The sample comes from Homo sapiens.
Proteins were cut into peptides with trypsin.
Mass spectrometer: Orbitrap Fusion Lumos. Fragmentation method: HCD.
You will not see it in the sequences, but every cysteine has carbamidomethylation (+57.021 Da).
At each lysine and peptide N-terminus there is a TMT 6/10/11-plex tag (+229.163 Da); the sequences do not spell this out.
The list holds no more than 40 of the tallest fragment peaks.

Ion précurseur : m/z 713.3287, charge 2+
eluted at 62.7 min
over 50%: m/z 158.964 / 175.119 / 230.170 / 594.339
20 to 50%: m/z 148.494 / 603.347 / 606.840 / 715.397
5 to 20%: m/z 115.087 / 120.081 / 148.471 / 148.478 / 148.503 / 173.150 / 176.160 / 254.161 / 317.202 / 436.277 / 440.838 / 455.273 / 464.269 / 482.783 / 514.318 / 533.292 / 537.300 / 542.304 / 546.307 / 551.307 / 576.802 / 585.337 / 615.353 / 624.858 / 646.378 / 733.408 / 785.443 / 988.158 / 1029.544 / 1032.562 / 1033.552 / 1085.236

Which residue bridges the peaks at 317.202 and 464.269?
The step is 147.067; phenylalanine (F) has residue mass 147.068 and matches it.

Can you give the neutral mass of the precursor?
Applying (m/z − 1.00728) × 2 yields 1424.643 Da.

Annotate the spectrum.
175.119 y1 +R, 317.202 b1 +S, 464.269 b2 +F, 551.307 b3 +S, 533.292 b3-18, 646.378 b4-18, 733.408 b5-98, 436.277 a2, 120.081 imm(F), 230.170 intact tag

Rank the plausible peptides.
SFSIS[Phospho]PS[Phospho]RR (fairly confident) / SFS[Phospho]ISPS[Phospho]RR (doubtful)

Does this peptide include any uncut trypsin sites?
Uncut after R8; total 1.

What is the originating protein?
Protein SON (SON, P18583), residues 1948 to 1956.

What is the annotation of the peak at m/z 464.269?
You are looking at b2 at m/z 464.269, which corresponds to the first 2 residues (SF), charge 1+.